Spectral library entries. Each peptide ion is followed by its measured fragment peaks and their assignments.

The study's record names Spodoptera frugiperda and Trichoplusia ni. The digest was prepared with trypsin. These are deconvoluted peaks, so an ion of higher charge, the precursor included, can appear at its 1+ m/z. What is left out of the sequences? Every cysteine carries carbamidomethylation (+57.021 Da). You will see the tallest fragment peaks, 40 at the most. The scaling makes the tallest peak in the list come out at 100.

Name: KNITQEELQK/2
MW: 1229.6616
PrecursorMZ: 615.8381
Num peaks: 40
110.072 8
129.066 11
129.102 100 y(1)-H2O
130.086 21 y(1)-NH3
136.076 5
141.102 6
147.113 25 y(1)
169.097 6
175.119 5
183.055 70
187.071 10
200.139 8
208.108 6
209.092 7
216.098 4
226.119 16 b(2)-NH3
228.134 5
230.113 7
240.134 7
242.150 5
243.146 8 b(2)
257.161 9 y(2)-H2O
258.109 5
258.145 17 y(2)-NH3
262.152 4
275.171 8 y(2)
329.159 10
338.219 5 b(3)-H2O
356.229 6 b(3)
359.156 4 int. TQE
388.255 8 y(3)
488.200 5 int. TQEE
517.299 5 y(4)
646.341 4 y(5)
843.420 6 b(7)
875.446 16 y(7)
988.530 6 y(8)
1102.574 8 y(9)
1230.671 5 prec
1368.601 6
Chance of being right: 0.99

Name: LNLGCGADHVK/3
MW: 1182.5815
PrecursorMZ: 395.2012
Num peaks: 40
110.072 57 imm(H)
116.017 15
129.102 27 y(1)-H2O
130.086 25 y(1)-NH3
133.043 50 imm(C(cam))
141.102 18
143.118 18 int. LG-CO
147.113 36 y(1)
155.118 24
156.077 15
171.113 14 int. LG
183.113 89
200.139 100 a(2)
201.033 14
209.140 14 int. HV-CO
211.108 47 b(2)-NH3
218.059 16 int. GC
228.134 70 b(2)
237.135 31 int. HV
246.181 19 y(2)
253.093 20 int. DH
268.130 16
285.155 18 y(5)++
308.171 29
353.157 16
381.151 25 int. GADH
383.240 42 y(3)
407.240 16
452.225 20
480.217 31
498.270 18 y(4)
562.310 25
569.304 14 y(5)
598.202 25
626.325 91 y(6)
669.277 15
697.271 27
769.330 27 y(7)-NH3
786.354 51 y(7)
843.376 85 y(8)
Chance of being right: 0.99

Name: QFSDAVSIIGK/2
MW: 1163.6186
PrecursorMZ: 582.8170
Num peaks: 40
110.072 55
120.081 51 imm(F)
129.102 47 y(1)-H2O
130.086 26 y(1)-NH3
136.076 45
143.118 21
147.113 44 y(1)
186.124 19 y(2)-H2O
201.123 12 int. SI
203.066 16 int. SD
204.134 100 y(2)
223.155 36
227.176 12 int. II
229.155 14
230.130 32
231.113 81
248.139 42 a(2)
251.150 37
259.108 26 b(2)-NH3
274.103 20 int. SDA
317.218 70 y(3)
326.168 14
346.139 13 b(3)-NH3
346.224 13
430.303 12 y(4)
443.155 16
456.210 16
460.186 13 b(4)-H2O
461.166 30 b(4)-NH3
517.335 44 y(5)
532.204 15 b(5)-NH3
601.318 33
616.404 22 y(6)
630.287 16 b(6)-H2O
687.440 20 y(7)
699.309 21
717.319 28 b(7)-H2O
812.392 18
889.498 21 y(9)
1146.615 16
Chance of being right: 0.99

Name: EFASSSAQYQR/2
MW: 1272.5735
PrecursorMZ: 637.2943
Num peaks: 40
110.071 14
120.081 39 imm(F)
129.102 6
131.081 14 int. AS-CO
141.066 6 int. AS-H2O
147.076 6
157.061 9
158.092 5 y(1)-NH3
159.076 14 int. AS
166.061 6
175.119 35 y(1)
186.091 7
200.103 5 int. AQ
204.102 6
228.097 7
231.113 50
237.134 8
249.123 100 a(2)
259.108 27 b(2)-H2O
277.118 33 b(2)
286.150 8 y(2)-NH3
287.133 5 int. SAQ
292.128 6 int. QY
302.149 11
303.178 13 y(2)
330.144 19 b(3)-H2O
399.166 8
417.176 10 b(4)-H2O
443.236 7
449.213 9 y(3)-NH3
466.240 26 y(3)
577.272 7 y(4)-NH3
594.299 24 y(4)
665.336 32 y(5)
752.367 51 y(6)
839.399 56 y(7)
890.408 8
926.431 70 y(8)
979.453 8 y(9)-H2O
997.468 65 y(9)
Chance of being right: 0.99

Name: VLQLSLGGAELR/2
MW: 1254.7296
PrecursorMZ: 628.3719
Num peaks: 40
110.071 23
120.081 36
127.087 11
129.102 26
130.086 14
131.118 16
136.076 37
147.113 20
157.133 11
158.092 9 y(1)-NH3
173.128 9 int. LS-CO
174.055 18
175.119 44 y(1)
179.048 14
185.129 9
185.165 56 a(2)
196.144 9
197.128 14
199.180 14
201.123 10 int. LS
213.159 33 b(2)
214.154 16 int. LQ-CO
225.123 9
242.150 40 int. LQ
249.159 9
276.166 19
282.181 9
288.203 34 y(2)
341.218 36 b(3)
472.274 9
545.304 16 y(5)
602.325 71 y(6)
615.358 8
715.408 37 y(7)
801.434 8
802.440 100 y(8)
915.525 61 y(9)
1025.573 20 y(10)-H2O
1026.556 16 y(10)-NH3
1043.583 27 y(10)
Chance of being right: 0.99